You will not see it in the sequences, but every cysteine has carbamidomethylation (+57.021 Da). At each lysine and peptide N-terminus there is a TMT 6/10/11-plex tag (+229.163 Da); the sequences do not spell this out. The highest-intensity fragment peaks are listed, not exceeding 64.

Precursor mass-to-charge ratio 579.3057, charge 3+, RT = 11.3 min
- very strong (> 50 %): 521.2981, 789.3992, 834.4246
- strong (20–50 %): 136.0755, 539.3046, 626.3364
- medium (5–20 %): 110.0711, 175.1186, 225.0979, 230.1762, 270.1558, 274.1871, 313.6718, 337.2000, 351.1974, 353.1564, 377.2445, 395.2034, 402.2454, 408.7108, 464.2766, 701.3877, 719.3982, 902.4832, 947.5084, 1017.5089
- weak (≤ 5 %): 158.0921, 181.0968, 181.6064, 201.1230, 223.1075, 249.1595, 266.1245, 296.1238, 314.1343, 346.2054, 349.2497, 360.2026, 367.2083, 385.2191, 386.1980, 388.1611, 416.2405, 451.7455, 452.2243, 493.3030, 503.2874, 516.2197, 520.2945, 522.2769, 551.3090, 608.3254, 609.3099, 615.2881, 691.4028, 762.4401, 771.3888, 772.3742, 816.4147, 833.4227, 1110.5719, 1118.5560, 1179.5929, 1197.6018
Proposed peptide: FSGPTDIYSHQVR
Confidence in the match: 99%
PTMs: only the fixed ones; Calculated monoisotopic mass: 1734.8892 Da; Precursor mass error: +3.5 ppm; Backbone bonds with an ion: 9 of 12; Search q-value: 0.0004; Species: Escherichia coli; Measured neutral mass: 1734.895 Da; Cleavage: one end was not made by the enzyme; Order not shown by the fragments: F1-P4
Marked peaks: 175.12 is y(1), 274.19 is y(2), 402.25 is y(3), 539.30 is y(4), 270.16 is y(4)^2, 626.34 is y(5), 313.67 is y(5)^2, 789.40 is y(6), 395.20 is y(6)^2, 902.48 is y(7), 451.75 is y(7)^2, 1017.51 is y(8), 1118.56 is y(9), 719.40 is b(5), 834.42 is b(6), 947.51 is b(7), 1110.57 is b(8), 1197.60 is b(9), 158.09 is y(1)-NH3, 385.22 is y(3)-NH3, 522.28 is y(4)-NH3, 608.33 is y(5)-H2O, 609.31 is y(5)-NH3, 771.39 is y(6)-H2O, 772.37 is y(6)-NH3, 386.20 is y(6)-H2O^2, 701.39 is b(5)-H2O, 816.41 is b(6)-H2O, 1179.59 is b(9)-H2O, 225.10 is int(SH), 266.12 is int(HQ), 296.12 is int(PTD-H2O), 314.13 is int(PTD), 353.16 is int(SHQ), 388.16 is int(YSH), 452.22 is int(SHQV), 516.22 is int(YSHQ), 110.07 is immonium H, 136.08 is immonium Y

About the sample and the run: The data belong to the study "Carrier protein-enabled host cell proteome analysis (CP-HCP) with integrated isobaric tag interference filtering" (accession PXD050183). The sample originates from Escherichia coli. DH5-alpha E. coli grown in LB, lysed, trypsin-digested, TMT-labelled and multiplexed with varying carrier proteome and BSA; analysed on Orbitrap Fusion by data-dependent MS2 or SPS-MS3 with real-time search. Conditions of this sample: strain: DH5-alpha; material: cell lysate digest; medium: LB broth. For digestion, trypsin was used. The peptide ions were fragmented by HCD; the mass spectrometer was Orbitrap Fusion.